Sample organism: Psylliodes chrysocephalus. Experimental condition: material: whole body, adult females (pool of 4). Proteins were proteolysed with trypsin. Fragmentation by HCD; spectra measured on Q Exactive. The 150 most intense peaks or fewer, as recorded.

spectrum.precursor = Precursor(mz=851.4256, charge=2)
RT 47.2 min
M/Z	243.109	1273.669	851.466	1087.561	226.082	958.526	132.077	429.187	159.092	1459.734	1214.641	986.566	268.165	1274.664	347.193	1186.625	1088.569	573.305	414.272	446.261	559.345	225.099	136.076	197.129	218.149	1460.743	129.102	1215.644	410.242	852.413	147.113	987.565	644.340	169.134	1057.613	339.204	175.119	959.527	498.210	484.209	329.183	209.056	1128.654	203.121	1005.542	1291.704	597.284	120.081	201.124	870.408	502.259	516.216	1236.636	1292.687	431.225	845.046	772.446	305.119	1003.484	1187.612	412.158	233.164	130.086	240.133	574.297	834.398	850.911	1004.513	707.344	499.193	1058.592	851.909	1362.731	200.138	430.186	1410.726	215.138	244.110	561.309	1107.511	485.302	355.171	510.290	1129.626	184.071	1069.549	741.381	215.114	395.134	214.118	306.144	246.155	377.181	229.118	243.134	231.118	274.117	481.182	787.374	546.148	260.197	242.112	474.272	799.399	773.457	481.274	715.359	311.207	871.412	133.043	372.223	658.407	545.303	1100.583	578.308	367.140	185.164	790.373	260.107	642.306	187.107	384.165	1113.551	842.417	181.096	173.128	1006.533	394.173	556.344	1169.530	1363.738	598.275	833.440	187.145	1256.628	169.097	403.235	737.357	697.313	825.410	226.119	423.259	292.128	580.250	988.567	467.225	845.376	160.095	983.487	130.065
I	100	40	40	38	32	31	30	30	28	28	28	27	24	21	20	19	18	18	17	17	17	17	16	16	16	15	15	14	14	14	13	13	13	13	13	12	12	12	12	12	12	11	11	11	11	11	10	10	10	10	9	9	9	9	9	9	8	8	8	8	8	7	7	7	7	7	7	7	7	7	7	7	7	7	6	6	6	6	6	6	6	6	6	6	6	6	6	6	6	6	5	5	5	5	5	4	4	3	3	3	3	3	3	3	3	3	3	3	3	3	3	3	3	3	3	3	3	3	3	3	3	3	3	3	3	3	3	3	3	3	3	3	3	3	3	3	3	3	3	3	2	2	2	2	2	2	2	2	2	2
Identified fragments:
| m/z | ion |
|---|---|
| 129.102 | y1-18 |
| 130.086 | y1-17 |
| 147.113 | y1 |
| 159.092 | imm(W) |
| 160.095 | imm(W) isotope |
| 169.097 | int. SV-18 |
| 187.107 | int. SV |
| 200.138 | y2-18 |
| 201.124 | y2-17 |
| 214.118 | int. NV |
| 215.114 | a2 |
| 218.149 | y2 |
| 225.099 | b2-18 |
| 226.082 | b2-17 |
| 229.118 | int. VE |
| 243.109 | b2 |
| 244.110 | b2 isotope |
| 274.117 | int. WS |
| 329.183 | y3-18 |
| 347.193 | y3 |
| 412.158 | b3-17 |
| 429.187 | b3 |
| 430.186 | b3 isotope |
| 446.261 | y4 |
| 498.210 | b4-18 |
| 499.193 | b4-17 |
| 516.216 | b4 |
| 559.345 | y5 |
| 597.284 | b5-18 |
| 658.407 | y6 |
| 772.446 | y7 |
| 773.457 | y7 isotope |
| 842.417 | prec-18^2+ |
| 958.526 | y9 |
| 959.527 | y9 isotope |
| 1069.549 | y10-18 |
| 1087.561 | y10 |
| 1088.569 | y10 isotope |
| 1186.625 | y11 |
| 1256.628 | y12-17 |
| 1273.669 | y12 |
| 1274.664 | y12 isotope |
| 1459.734 | y13 |
| 1460.743 | y13 isotope |
Possible identities:
- NQWSVEGQ[+0.9840]NVLVEAK: moderate
- NQWSVEGQN[+0.9840]VLVEAK: very weak
The fragments leave the site open.
Protein: ATP synthase subunit b (PSYICH_LOCUS5346, A0A9P0CQM4)